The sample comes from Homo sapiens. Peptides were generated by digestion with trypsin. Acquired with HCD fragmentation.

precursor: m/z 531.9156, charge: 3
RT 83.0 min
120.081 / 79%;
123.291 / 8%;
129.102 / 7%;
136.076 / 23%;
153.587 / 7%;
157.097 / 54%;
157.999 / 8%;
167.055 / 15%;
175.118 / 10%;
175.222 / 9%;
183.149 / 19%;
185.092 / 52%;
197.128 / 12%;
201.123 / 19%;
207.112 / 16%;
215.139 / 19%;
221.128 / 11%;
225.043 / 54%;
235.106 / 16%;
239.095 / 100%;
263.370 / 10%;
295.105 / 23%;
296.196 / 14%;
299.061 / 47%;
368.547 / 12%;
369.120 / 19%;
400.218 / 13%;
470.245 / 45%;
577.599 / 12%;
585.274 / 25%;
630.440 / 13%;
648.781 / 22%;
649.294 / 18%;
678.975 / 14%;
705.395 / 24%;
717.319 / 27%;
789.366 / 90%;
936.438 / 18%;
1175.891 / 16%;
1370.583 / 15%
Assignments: 175.118 -> y1; 207.112 -> y3^2; 470.245 -> y4; 585.274 -> y5; 789.366 -> y7; 936.438 -> y8; 648.781 -> y12^2; 185.092 -> b2; 157.097 -> a2; 201.123 -> IS internal; 120.081 -> immonium F
Peptide call: SPISN[+0.9840]GTFGFDGHTR
How sure: 0.99
Other contenders: -
Protein's organism: Homo sapiens
Observed mass: 1592.725 Da